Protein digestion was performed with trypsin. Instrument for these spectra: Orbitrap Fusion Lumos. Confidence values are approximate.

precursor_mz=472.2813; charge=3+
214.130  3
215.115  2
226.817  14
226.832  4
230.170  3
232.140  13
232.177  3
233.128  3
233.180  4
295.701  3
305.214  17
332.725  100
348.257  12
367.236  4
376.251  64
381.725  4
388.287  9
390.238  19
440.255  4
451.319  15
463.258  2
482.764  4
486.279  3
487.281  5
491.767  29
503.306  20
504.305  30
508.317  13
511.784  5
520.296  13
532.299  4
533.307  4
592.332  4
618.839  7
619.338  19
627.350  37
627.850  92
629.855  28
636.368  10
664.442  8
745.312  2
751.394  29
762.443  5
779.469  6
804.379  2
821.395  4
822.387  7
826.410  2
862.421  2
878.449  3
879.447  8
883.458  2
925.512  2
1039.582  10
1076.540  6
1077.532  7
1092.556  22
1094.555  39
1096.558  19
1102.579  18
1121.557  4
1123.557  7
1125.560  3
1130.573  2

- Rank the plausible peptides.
  (tmtpro)-APYN(deam)GRK(tmtpro), 90%

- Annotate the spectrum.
  451.319 y1, 664.442 y3, 332.725 y3++, 779.469 y4, 390.238 y4++, 1039.582 y6, 520.296 y6++, 376.251 b1, 636.368 b3, 751.394 b4, 482.764 b6++, 295.701 y2-NH3++, 762.443 y4-NH3, 381.725 y4-NH3++, 925.512 y5-NH3, 463.258 y5-NH3++, 511.784 y6-NH3++, 348.257 a1, 305.214 intact tag

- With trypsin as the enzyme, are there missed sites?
  1, located after R6.

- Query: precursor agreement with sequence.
  The calculated value is m/z 472.2815, and the resulting error is -0.3 ppm.

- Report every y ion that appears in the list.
  y1, y3, y4 and y6.